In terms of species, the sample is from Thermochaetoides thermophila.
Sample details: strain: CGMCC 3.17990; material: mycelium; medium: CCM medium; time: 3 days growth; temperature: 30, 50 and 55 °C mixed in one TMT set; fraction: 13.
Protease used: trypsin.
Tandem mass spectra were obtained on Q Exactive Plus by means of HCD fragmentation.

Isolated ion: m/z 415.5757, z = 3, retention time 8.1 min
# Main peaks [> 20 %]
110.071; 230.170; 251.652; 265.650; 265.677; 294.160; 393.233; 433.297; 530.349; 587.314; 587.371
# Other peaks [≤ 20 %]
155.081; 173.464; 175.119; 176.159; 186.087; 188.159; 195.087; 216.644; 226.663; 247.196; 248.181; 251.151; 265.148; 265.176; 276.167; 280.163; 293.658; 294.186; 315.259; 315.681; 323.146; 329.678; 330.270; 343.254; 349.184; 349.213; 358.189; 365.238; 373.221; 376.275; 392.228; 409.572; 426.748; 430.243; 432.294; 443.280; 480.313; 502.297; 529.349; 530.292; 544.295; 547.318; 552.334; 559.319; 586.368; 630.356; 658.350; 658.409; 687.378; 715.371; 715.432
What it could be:
1) [+229.1629]-YHGAGPGK[+229.1629] (confidence 99%)
Modifications: a TMT 6/10/11-plex tag on the N-terminus and a TMT 6/10/11-plex tag on K8
Chemical formula: C51[13C]8H91N13[15N]2O14
Monoisotopic mass: 1243.7079 Da
Precursor mass error: -2.1 ppm
Intensity explained: 80%
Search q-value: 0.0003
From protein: alcohol dehydrogenase (NADP(+)) (CTHT_0000590, G0RYU3)
Position in protein: 181-188
Species: Chaetomium thermophilum
Observed mass: 1243.705 Da
Explained peaks:
m/z 110.071: imm(H)
m/z 155.081: int. GP
m/z 186.087: int. GAG
m/z 195.087: int. HG
m/z 230.170: tag ion
m/z 265.650: b2++
m/z 265.677: y3++
m/z 294.160: b3++
m/z 294.186: y4++
m/z 323.146: int. HGAG
m/z 329.678: b4++
m/z 349.184: b5-H2O++
m/z 358.189: b5++
m/z 365.238: a1
m/z 376.275: y1
m/z 393.233: b1
m/z 409.572: parent-H2O+++
m/z 426.748: y7++
m/z 433.297: y2
m/z 502.297: a2
m/z 530.292: b2
m/z 530.349: y3
m/z 559.319: a3
m/z 587.314: b3
m/z 587.371: y4
m/z 630.356: a4
m/z 658.350: b4
m/z 658.409: y5
m/z 687.378: a5
m/z 715.371: b5
m/z 715.432: y6